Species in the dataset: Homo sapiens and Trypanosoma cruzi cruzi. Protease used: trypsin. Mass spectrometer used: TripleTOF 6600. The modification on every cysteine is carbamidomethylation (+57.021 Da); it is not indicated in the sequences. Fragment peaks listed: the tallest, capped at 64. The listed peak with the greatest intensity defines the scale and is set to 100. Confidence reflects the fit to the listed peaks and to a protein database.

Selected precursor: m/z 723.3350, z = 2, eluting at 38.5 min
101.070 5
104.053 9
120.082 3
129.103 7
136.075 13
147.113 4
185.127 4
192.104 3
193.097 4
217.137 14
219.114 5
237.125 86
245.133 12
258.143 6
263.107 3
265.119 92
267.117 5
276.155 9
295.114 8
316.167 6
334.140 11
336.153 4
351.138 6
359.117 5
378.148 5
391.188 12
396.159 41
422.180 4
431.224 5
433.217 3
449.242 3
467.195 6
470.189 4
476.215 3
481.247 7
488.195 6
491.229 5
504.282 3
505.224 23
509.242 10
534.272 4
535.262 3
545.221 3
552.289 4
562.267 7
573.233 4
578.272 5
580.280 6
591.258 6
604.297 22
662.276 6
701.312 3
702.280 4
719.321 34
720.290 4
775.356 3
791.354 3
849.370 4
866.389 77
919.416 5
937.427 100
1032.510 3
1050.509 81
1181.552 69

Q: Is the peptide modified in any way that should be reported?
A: No, none.

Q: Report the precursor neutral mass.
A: M = (m/z − 1.00728) × 2 = 1444.655 Da.

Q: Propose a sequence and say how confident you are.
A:
1. TYMLAFDVNDEK (confidence 99%)

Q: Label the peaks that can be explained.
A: 937.427 y8 | 265.119 b2 | 237.125 a2 | 1050.509 y9 | 866.389 y7 | 1181.552 y10 | 396.159 b3 | 719.321 y6 | 505.224 y4 | 604.297 y5 | 217.137 internal-ML-28 | 136.075 immonium Y | 245.133 internal-ML | 391.188 y3 | 334.140 internal-AFD | 509.242 b4 | 276.155 y2 | 104.053 immonium M | 481.247 a4 | 562.267 b5-18 | 129.103 y1-18 | 316.167 internal-MLA | 258.143 y2-18 | 488.195 y4-17 | 580.280 b5 | 919.416 y8-18 | 219.114 internal-AF | 359.117 internal-NDE | 378.148 b3-18 | 491.229 b4-18 | 185.127 internal-LA | 849.370 y7-17 | 552.289 a5 | 147.113 y1 | 120.082 immonium F | 476.215 internal-FDVN | 1032.510 y9-18 | 701.312 y6-18

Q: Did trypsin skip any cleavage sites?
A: None.

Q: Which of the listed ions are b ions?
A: b2, b3, b4 and b5.